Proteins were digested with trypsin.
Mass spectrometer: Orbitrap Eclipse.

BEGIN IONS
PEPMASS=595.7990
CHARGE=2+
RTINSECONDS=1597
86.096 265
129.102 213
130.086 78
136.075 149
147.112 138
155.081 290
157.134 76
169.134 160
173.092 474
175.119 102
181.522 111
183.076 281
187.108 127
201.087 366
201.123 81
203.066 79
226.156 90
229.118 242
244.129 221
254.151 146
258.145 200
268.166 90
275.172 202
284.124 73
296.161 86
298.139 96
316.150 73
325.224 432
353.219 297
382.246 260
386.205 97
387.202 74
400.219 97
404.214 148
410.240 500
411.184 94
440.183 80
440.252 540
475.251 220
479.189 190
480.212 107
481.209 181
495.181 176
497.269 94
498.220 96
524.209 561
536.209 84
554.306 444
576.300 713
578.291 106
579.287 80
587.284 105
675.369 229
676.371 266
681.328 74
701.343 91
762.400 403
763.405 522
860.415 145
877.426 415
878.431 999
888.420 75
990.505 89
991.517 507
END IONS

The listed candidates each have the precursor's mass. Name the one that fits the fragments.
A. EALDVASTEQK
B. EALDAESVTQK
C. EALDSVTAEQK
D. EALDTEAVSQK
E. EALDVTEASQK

Candidate C. Series b and y, matched ions: 7 for A, 6 for B, 10 for C, 6 for D and 6 for E.

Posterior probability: 99%
Fragment annotation: L/I immonium = 86.096, y1-18 = 129.102, y1-17 = 130.086, y1 = 147.112, a2 = 173.092, b2-18 = 183.076, b2 = 201.087, y2-17 = 258.145, y2 = 275.172, b3-18 = 296.161, internal-LDS-18 = 298.139, internal-LDS = 316.150, y3-18 = 386.205, y3 = 404.214, b4-18 = 411.184, y4 = 475.251, b5-18 = 498.220, y5 = 576.300, parent-17^2 = 587.284, y6 = 675.369, y7 = 762.400, y8 = 877.426, y9 = 990.505